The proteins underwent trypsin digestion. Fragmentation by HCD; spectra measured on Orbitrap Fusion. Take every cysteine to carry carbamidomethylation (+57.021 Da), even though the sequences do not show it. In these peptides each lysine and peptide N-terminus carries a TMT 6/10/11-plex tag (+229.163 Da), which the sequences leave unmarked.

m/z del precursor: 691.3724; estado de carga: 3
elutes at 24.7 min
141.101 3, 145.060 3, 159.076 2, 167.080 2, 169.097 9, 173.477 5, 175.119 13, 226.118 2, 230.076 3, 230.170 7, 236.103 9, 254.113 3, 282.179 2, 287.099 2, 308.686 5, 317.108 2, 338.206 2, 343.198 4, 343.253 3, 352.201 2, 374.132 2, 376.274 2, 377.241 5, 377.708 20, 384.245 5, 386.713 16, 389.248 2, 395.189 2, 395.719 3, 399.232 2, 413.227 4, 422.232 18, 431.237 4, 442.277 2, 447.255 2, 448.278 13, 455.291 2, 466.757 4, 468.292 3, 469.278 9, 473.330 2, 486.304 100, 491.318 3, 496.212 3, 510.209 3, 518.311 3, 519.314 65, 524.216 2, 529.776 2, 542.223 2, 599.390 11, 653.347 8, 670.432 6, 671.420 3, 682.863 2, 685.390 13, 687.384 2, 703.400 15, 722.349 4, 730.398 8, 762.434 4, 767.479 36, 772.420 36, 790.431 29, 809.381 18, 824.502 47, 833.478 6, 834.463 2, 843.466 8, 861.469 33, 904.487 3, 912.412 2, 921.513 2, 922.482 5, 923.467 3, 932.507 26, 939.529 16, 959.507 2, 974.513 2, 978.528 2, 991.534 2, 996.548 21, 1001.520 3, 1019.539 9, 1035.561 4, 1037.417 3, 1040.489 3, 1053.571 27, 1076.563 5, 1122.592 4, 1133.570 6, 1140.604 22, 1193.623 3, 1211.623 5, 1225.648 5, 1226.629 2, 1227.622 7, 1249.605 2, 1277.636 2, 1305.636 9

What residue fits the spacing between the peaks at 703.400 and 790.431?
For a gap of 87.031, the match is serine (S), with residue mass 87.032.

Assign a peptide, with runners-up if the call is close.
FAAPSSAASGGN[Deamidated]GPAIPTIR, 0.99

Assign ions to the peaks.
{"int. AP-28": 141.10, "int. SG": 145.06, "int. SA": 159.08, "int. AP": 169.10, "y1": 175.12, "int. GPA": 226.12, "int. GGN[Deamidated]": 230.08, "cleaved tag": 230.17, "int. GGN[Deamidated]G": 287.10, "int. SGGN[Deamidated]": 317.11, "b1": 377.24, "y7(2+)": 384.25, "y3": 389.25, "b2": 448.28, "y4-18": 468.29, "y4-17": 469.28, "y4": 486.30, "a3": 491.32, "b3": 519.31, "y5": 599.39, "y6": 670.43, "b5-18": 685.39, "b5": 703.40, "a6": 762.43, "y7": 767.48, "b6-18": 772.42, "b6": 790.43, "y8": 824.50, "a7": 833.48, "b7-18": 843.47, "b7": 861.47, "y9-18": 921.51, "b8": 932.51, "y9": 939.53, "y10": 996.55, "b9-18": 1001.52, "b9": 1019.54, "y11-18": 1035.56, "y11": 1053.57, "b10": 1076.56, "y12-18": 1122.59, "y12": 1140.60, "y13-18": 1193.62, "a13": 1277.64, "b13": 1305.64}